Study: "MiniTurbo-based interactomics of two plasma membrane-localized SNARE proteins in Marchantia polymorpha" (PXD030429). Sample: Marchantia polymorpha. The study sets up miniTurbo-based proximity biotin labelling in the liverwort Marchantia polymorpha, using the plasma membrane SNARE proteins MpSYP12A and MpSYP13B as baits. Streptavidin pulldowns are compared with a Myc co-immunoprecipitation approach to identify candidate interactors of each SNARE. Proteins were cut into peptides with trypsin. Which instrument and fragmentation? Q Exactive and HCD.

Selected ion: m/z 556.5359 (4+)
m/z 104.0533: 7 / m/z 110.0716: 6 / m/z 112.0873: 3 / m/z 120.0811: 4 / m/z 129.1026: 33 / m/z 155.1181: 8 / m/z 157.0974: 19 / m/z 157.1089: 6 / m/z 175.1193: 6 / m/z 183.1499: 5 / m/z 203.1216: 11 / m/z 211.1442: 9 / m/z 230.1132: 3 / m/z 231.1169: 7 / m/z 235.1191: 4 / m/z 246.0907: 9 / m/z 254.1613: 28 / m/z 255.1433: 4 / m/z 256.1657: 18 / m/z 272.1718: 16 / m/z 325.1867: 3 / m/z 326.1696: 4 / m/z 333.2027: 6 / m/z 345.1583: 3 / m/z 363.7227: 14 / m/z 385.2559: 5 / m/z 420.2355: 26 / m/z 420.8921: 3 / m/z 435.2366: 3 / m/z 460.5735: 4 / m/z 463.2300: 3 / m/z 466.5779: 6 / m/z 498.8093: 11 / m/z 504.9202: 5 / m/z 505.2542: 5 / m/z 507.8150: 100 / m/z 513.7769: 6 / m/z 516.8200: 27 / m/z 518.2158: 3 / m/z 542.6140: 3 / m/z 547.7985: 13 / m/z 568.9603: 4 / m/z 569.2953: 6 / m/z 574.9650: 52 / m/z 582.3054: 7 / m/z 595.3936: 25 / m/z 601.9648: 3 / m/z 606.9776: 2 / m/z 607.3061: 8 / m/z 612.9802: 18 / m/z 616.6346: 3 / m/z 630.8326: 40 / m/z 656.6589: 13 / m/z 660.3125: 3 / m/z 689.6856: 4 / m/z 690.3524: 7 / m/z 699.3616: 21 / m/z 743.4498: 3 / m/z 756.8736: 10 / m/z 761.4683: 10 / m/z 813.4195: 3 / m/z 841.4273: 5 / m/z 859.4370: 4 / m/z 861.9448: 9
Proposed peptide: GVVMNPIDHPHGGGEGRAPIGR (very strong, 99%)
Chemical formula: C94H151N33O28S | Error: +0.8 ppm | Backbone bonds with an ion: 12 of 21 | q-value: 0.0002 | Order taken from the database: G1-V2, G12-E15, G16-G21
Peaks accounted for: 574.9650 = y17+++; 630.8326 = y13++; 129.1026 = a2; 699.3616 = y14++; 157.0974 = b2; 256.1657 = b3; 612.9802 = y18+++; 363.7227 = y7++; 656.6589 = y19+++; 203.1216 = int VM-CO; 756.8736 = y15++; 861.9448 = y17++; 211.1442 = int PI; 246.0907 = int MN; 104.0533 = immonium M; 582.3054 = y12++; 231.1169 = int VM; 690.3524 = y14-H2O++; 513.7769 = y11++; 110.0716 = immonium H; 175.1193 = y1; 157.1089 = y1-H2O; 466.5779 = y14+++; 505.2542 = y15+++ M+1; 183.1499 = int PI-CO; 504.9202 = y15+++; 326.1696 = int PID; 689.6856 = y20+++; 235.1191 = int HP; 813.4195 = y16++; 420.8921 = y13+++; 463.2300 = int PIDH; 112.0873 = immonium R-NH3; 325.1867 = int NPI; 542.6140 = y16+++; 345.1583 = int VMN